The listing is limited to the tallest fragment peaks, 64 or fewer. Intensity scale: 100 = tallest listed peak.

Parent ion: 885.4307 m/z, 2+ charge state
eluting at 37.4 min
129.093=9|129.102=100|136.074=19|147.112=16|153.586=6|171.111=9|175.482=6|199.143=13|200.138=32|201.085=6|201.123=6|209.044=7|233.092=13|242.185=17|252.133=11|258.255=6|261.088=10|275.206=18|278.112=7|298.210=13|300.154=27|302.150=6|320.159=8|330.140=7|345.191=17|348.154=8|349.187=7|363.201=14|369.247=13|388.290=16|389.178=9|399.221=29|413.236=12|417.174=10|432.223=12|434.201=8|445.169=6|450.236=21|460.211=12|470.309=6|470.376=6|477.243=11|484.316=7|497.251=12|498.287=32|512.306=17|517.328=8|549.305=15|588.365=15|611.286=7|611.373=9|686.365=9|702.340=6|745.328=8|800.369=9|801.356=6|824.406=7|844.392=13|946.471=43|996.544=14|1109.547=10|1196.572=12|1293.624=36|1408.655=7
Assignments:
- 147.112: y1
- 349.187: y3
- 450.236: y4
- 549.305: y5
- 686.365: y6
- 946.471: y8
- 1109.547: y9
- 1196.572: y10
- 1293.624: y11
- 200.138: b2
- 363.201: b3
- 477.243: b4
- 611.286: b10^2
- 129.102: y1-H2O
- 201.123: y2-NH3
- 432.223: y4-H2O
- 345.191: b3-H2O
- 702.340: b12-H2O^2
- 348.154: internal PSY
- 497.251: internal PYHV
- 745.328: internal PSYPYH
- 136.074: Imm-Y
First choice: AKYNPSYPYHVTMAK
Confidence: high
Competing matches: nothing close
Calculated mass: 1768.8607 Da | Precursor error: -7.8 ppm | Bond coverage: 11 of 14 | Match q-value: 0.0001 | Residues the ladder does not order: A1-K2, P8-Y9, M13-A14

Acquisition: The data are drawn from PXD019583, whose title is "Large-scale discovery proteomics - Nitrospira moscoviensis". Derived from Nitrospira moscoviensis. Experimental condition: run type: fraction series; strain: M-1; genome: NZ_CP011801.1; material: cells; medium: NOB mineral salts medium with nitrite; setting: membrane bioreactor, steady state; extract: soluble protein fraction, high pH reversed-phase fractionated; fraction: high pH fraction 4. Proteolysis: trypsin. Which instrument? Q Exactive.